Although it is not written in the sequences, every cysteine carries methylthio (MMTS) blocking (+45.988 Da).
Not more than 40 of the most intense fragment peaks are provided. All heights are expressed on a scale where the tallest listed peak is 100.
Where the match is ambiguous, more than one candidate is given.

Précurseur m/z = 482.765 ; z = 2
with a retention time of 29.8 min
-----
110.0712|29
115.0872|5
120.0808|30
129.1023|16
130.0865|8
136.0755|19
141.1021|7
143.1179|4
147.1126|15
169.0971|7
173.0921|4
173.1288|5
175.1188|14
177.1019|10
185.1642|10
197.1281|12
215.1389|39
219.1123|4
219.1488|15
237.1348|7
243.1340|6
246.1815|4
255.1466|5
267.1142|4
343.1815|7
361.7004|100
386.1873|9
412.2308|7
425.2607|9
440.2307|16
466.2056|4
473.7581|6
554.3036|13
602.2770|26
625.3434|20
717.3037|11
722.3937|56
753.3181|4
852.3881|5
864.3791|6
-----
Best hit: ELPAEHLR (secure, 99%)
Molecular formula: C42H69N13O13 | Theoretical neutral mass: 963.5138 Da | Bond coverage: 5 of 7 | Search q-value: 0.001 | Source protein: Shroom family member 1 (Shroom1, A0A8I5ZRQ2) | Protein's organism: Rattus norvegicus | Neutral mass: 963.515 Da | Order not shown by the fragments: E1-L2, H6-L7
Peak assignments:
y_6^2 361.7004
y_6 722.3937
a_2 215.1389
H immonium 110.0712
y_5 625.3434
y_1 175.1188
y_4 554.3036
y_3 425.2607
internal-PA-CO 141.1021
internal-PA 169.0971
prec-H2O^2 473.7581
b_2 243.1340

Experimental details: Species of origin: Rattus norvegicus. The sample: strain: BXH6 recombinant inbred; material: liver; genotype: Tuft1 nonsense mutant. Digested with trypsin. Instrument used: Orbitrap Exploris 480. Fragmentation used: HCD.